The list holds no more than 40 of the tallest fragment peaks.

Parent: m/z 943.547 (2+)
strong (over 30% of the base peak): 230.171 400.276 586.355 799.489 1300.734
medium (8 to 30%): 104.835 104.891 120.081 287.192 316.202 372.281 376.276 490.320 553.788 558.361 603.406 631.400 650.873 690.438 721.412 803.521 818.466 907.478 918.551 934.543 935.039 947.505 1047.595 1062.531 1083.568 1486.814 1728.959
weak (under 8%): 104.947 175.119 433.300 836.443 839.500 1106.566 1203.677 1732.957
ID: [+229.1629]-GLWPGVEDLSLNK[+229.1629] - 99%
Mods: a TMT 6/10/11-plex tag on the N-terminus and a TMT 6/10/11-plex tag on K13
Elemental formula: C81[13C]8H142N18[15N]2O24
Calculated monoisotopic mass: 1885.0715 Da
Bond coverage: 11 of 12
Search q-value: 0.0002
Source protein: Lysophospholipid acyltransferase 5 (Lpcat3, Q5FVN0)
Location: 18-30
Protein's organism: Rattus norvegicus
Stretches of unproven order: G5-V6
Annotated peaks:
* 230.17 = tag ion
* 287.19 = b1
* 372.28 = a2
* 376.28 = y1
* 400.28 = b2
* 490.32 = y2
* 558.36 = a3
* 586.36 = b3
* 603.41 = y3
* 650.87 = y10++
* 690.44 = y4
* 803.52 = y5
* 839.50 = b6
* 918.55 = y6
* 934.54 = precursor-H2O++
* 935.04 = precursor-NH3++
* 1047.60 = y7
* 1083.57 = b8
* 1203.68 = y9
* 1300.73 = y10
* 1486.81 = y11

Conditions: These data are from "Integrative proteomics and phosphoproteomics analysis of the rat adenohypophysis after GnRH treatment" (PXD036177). The material is from Rattus norvegicus. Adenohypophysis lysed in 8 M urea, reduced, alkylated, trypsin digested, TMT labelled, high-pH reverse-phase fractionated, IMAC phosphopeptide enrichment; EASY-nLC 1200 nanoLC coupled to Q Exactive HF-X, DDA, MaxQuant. Sample conditions: material: adenohypophysis; multiplexed conditions: negative control and GnRH (gonadorelin) treated. Protein digestion was performed with trypsin. Peptide fragmentation: HCD.